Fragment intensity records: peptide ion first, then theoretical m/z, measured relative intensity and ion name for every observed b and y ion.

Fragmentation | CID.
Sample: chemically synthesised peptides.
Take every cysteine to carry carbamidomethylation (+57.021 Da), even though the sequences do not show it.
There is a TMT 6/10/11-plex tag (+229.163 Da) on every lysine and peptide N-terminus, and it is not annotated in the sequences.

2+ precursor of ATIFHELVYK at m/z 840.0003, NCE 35
```text
301.207 (17) = b1,
376.276 (44) = y1,
400.237 (3) = b5 2+,
402.255 (40) = b2,
464.758 (12) = b6 2+,
509.300 (3) = y6 2+,
515.339 (54) = b3,
521.300 (11) = b7 2+,
539.339 (100) = y2,
570.834 (6) = b8 2+,
582.834 (1) = y7 2+,
638.407 (59) = y3,
639.376 (14) = y8 2+,
652.366 (1) = b9 2+,
662.407 (79) = b4,
689.900 (9) = y9 2+,
751.492 (79) = y4,
799.466 (48) = b5,
880.534 (68) = y5,
928.509 (72) = b6,
1017.593 (96) = y6,
1041.593 (61) = b7,
1140.661 (73) = b8,
1164.661 (85) = y7,
1277.745 (20) = y8,
1303.725 (28) = b9,
1378.793 (22) = y9
```

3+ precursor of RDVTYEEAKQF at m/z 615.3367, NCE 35
```text
251.153 (20) = b2 2+,
294.145 (2) = y2,
351.211 (5) = b4 2+,
386.271 (5) = b1,
432.742 (16) = b5 2+,
497.264 (66) = b6 2+,
501.298 (5) = b2,
561.785 (100) = b7 2+,
572.298 (2) = y7 2+,
597.304 (43) = b8 2+,
600.367 (50) = b3,
651.403 (39) = y3,
701.414 (5) = b4,
722.440 (48) = y4,
775.933 (100) = b9 2+,
839.962 (23) = b10 2+,
851.482 (41) = y5,
864.478 (5) = b5,
980.525 (9) = y6,
993.520 (9) = b6,
1122.563 (7) = b7,
1143.588 (2) = y7,
1193.600 (5) = b8,
1343.704 (9) = y9
```

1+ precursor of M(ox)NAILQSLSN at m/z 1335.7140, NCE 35
```text
377.206 (2) = b1,
491.249 (4) = b2,
562.286 (16) = b3,
661.352 (1) = y6,
675.370 (45) = b4,
788.454 (47) = b5,
916.512 (74) = b6,
959.516 (4) = y9,
1003.544 (47) = b7,
1116.628 (74) = b8,
1203.661 (100) = b9
```

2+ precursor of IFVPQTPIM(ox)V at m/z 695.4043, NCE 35
```text
265.122 (7) = y2,
343.254 (3) = b1,
378.206 (2) = y3,
475.258 (75) = y4,
490.323 (6) = b2,
576.306 (22) = y5,
589.391 (100) = b3,
801.417 (83) = y7,
814.502 (24) = b5,
900.486 (6) = y8,
915.550 (81) = b6,
1012.603 (1) = b7,
1047.554 (3) = y9,
1125.687 (11) = b8
```

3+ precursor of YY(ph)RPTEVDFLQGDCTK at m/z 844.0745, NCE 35
```text
376.276 (39) = y1,
393.234 (2) = b1,
396.686 (3) = b3 2+,
445.212 (2) = b4 2+,
469.234 (2) = y6 2+,
477.323 (9) = y2,
525.776 (2) = y7 2+,
560.257 (14) = b6 2+,
599.310 (3) = y8 2+,
609.792 (13) = b7 2+,
636.263 (4) = b2,
637.354 (48) = y3,
656.824 (5) = y9 2+,
667.305 (100) = b8 2+,
706.358 (3) = y10 2+,
740.839 (40) = b9 2+,
752.381 (13) = y4,
770.879 (6) = y11 2+,
792.364 (13) = b3,
797.381 (37) = b10 2+,
809.402 (60) = y5,
821.403 (19) = y12 2+,
861.411 (34) = b11 2+,
869.930 (3) = y13 2+,
889.417 (3) = b4,
889.921 (8) = b12 2+,
937.461 (23) = y6,
947.435 (67) = b13 2+,
990.465 (3) = b5,
1027.450 (10) = b14 2+,
1050.545 (11) = y7,
1069.495 (10) = y15 2+,
1077.974 (6) = b15 2+,
1119.507 (4) = b6,
1197.614 (44) = y8,
1218.576 (3) = b7,
1312.641 (14) = y9,
1333.603 (6) = b8,
1411.709 (3) = y10,
1480.671 (2) = b9,
1593.755 (3) = b10
```